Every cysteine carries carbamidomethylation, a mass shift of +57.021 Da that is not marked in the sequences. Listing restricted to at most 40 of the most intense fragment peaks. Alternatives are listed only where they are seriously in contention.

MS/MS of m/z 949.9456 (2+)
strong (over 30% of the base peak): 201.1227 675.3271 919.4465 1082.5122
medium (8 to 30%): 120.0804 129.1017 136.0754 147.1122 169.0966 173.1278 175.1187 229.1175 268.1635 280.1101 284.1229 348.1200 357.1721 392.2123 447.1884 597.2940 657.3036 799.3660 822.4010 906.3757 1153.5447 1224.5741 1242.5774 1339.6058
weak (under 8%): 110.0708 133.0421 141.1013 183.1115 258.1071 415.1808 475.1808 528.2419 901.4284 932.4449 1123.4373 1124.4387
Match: VTMDLDAAYPFPADSSAK
Reliability: near certain, 99%
PTMs: none | Chemical formula: C84H127N19O29S | Calculated mass: 1897.8768 Da | Precursor mass error: -0.1 ppm | Intensity explained: 79% | Precursor neutral mass: 1897.877 Da | Stretches of unproven order: V1-T2, M3-D4, D6-A7, P12-D14, S15-A17
Assignments: 147.1122 [y1] | 392.2123 [y4] | 675.3271 [y7] | 822.4010 [y8] | 919.4465 [y9] | 1082.5122 [y10] | 1153.5447 [y11] | 1339.6058 [y13] | 201.1227 [b2] | 447.1884 [b4] | 129.1017 [y1-H2O] | 183.1115 [b2-H2O] | 799.3660 [b8-H2O] | 173.1278 [a2] | 141.1013 [PA-CO internal] | 169.0966 [PA internal] | 229.1175 [DL internal] | 258.1071 [DAA internal] | 284.1229 [PAD internal] | 348.1200 [TMD internal] | 415.1808 [DLDA internal] | 475.1808 [MDLD internal] | 528.2419 [PFPAD internal] | 120.0804 [immonium F] | 136.0754 [immonium Y]

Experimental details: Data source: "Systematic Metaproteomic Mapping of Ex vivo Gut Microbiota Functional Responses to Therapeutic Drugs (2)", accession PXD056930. Experimental condition: organism: human gut metagenome; material: feces (ex vivo cultured gut microbiota). The protease here was trypsin. Instrument used: Orbitrap Exploris 480. Fragmentation used: HCD.